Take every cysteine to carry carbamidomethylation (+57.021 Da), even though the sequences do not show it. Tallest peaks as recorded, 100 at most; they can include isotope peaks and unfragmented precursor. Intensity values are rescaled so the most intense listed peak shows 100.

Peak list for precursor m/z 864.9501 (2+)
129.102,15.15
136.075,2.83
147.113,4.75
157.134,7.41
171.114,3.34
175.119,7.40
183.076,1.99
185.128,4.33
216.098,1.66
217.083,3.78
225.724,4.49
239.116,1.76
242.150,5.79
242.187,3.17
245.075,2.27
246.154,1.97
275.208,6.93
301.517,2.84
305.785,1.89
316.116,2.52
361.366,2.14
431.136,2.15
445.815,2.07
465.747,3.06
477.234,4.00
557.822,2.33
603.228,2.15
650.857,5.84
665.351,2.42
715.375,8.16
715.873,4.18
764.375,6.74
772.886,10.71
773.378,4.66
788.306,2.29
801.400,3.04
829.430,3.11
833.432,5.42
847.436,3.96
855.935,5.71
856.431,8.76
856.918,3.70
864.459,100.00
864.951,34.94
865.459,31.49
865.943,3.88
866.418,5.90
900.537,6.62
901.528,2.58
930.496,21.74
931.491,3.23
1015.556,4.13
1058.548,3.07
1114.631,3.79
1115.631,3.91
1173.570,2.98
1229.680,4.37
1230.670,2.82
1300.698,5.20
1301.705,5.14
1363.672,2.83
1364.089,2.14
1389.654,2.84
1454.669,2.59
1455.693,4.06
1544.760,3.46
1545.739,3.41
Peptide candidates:
#1 ALN(+0.98)EADVDNNRGALKK (almost certain)
Modifications: deamidation on N3
Elemental formula: C71H121N23O27
Calculated monoisotopic mass: 1727.8802 Da
Backbone bonds with an ion: 10 of 15
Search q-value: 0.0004
Taxon: Streptomyces peucetius
Precursor neutral mass: 1727.886 Da
Stretches of unproven order: N9-L14
Fragment annotation: y1-18 at 129.102, y1 at 147.113, a2 at 157.134, b2 at 185.128, N(+0.98)E-28 internal at 217.083, GAL internal at 242.150, LK internal at 242.187, N(+0.98)E internal at 245.075, y2 at 275.208, N(+0.98)EA internal at 316.116, y10^2 at 557.822, y12^2 at 650.857, y13^2 at 715.375, y13^2 isotope at 715.873, y14-17^2 at 764.375, y14^2 at 772.886, y15^2 at 829.430, parent-18^2 at 855.935, parent-17^2 at 856.431, parent^2 at 864.951, parent^2 isotope at 865.459, y8 at 900.537, y9 at 1015.556, y10 at 1114.631, y10 isotope at 1115.631, y11 at 1229.680, y12 at 1300.698, y12 isotope at 1301.705, b14 at 1454.669, y14 at 1544.760

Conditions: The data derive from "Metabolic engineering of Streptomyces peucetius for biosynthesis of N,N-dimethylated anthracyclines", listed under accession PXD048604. Organism of origin: Streptomyces peucetius subsp. caesius. The proteins had been digested by trypsin. Data were collected with HCD fragmentation on Q Exactive HF.